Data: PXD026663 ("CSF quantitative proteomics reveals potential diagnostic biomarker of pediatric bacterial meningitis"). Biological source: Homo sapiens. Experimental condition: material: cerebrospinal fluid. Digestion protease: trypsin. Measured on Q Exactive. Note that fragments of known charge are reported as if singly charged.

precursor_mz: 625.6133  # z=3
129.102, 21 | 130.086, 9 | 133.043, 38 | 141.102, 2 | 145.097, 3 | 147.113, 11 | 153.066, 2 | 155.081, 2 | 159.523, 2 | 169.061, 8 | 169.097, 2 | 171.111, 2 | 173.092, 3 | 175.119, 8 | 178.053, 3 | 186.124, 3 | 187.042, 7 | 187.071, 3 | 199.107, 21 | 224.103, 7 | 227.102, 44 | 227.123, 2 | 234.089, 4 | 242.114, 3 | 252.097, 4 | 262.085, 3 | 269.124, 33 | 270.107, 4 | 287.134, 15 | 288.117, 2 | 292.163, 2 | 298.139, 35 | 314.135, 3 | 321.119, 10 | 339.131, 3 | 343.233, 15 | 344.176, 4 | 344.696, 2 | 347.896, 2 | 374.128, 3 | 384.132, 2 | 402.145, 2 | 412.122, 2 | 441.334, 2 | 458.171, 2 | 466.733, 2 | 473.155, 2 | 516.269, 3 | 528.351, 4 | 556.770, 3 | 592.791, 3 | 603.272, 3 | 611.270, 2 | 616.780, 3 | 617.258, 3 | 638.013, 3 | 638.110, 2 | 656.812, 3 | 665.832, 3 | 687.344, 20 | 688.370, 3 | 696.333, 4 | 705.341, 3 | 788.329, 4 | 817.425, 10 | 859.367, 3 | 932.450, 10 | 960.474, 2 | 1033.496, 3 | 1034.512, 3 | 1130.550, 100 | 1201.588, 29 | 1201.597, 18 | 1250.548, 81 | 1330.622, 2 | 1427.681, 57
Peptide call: EGTC(cam)PEAPTDEC(cam)K(cam)PVK, 90%
Error: -0.3 ppm
Backbone bonds with an ion: 13 of 15
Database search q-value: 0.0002
Order not shown by the fragments: E1-G2, P14-V15
Explained peaks: 147.113 = y1 | 343.233 = y3 | 528.351 = y4 | 688.370 = y5 | 344.696 = y5 2+ | 817.425 = y6 | 932.450 = y7 | 466.733 = y7 2+ | 1033.496 = y8 | 1130.550 = y9 | 1201.588 = y10 | 1330.622 = y11 | 1427.681 = y12 | 187.071 = b2 | 288.117 = b3 | 129.102 = y1-H2O | 130.086 = y1-NH3 | 556.770 = y9-H2O 2+ | 592.791 = y10-NH3 2+ | 656.812 = y11-H2O 2+ | 705.341 = y12-H2O 2+ | 169.061 = b2-H2O | 270.107 = b3-H2O | 298.139 = int(PEA) | 314.135 = int(PTD) | 458.171 = int(C(cam)PEA) | 611.270 = int(PEAPTD) | 133.043 = C(cam) immonium